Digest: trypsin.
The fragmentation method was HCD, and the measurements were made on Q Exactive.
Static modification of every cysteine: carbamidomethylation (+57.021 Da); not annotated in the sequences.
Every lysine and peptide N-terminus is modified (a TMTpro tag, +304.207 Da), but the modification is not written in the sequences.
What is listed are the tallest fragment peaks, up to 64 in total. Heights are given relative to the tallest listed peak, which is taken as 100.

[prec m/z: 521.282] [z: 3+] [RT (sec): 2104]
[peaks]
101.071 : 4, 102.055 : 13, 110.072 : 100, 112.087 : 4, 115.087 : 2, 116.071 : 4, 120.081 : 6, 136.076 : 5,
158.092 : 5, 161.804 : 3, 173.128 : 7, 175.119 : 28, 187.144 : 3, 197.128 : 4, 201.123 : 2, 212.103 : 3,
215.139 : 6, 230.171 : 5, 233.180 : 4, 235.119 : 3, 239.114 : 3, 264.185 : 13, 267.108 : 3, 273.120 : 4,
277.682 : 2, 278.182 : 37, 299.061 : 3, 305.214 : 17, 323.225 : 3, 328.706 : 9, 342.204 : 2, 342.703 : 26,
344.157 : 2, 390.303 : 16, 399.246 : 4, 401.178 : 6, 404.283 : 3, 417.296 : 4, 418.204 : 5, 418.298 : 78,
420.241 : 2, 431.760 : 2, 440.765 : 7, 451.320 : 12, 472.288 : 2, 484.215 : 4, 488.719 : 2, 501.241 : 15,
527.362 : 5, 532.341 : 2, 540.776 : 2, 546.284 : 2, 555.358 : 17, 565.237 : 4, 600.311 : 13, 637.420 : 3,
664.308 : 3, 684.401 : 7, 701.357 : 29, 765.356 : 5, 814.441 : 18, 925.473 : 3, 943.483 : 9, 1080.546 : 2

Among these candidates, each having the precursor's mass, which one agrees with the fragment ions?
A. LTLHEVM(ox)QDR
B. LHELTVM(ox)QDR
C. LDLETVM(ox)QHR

B

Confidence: secure, 99%
Fragment annotation: y1 (175.119), y3 (418.204), y4 (565.237), y5 (664.308), y6 (765.356), b1 (418.298), b2 (555.358), b2++ (278.182), b3 (684.401), b3++ (342.703), b4++ (399.246), y1-NH3 (158.092), y2-NH3 (273.120), y3-NH3 (401.178), y4-CH4SO (501.241), y5-CH4SO (600.311), y6-CH4SO (701.357), y7-CH4SO (814.441), y8-CH4SO (943.483), y9-CH4SO (1080.546), b5-H2O++ (440.765), a1 (390.303), a2 (527.362), int TV-CO (173.128), int LT-CO (187.144), int LT-H2O (197.128), int TV (201.123), int LT (215.139), int HE-CO (239.114), int HE (267.108), imm Q (101.071), imm E (102.055), imm H (110.072), imm R-NH3 (112.087), tag ion (305.214)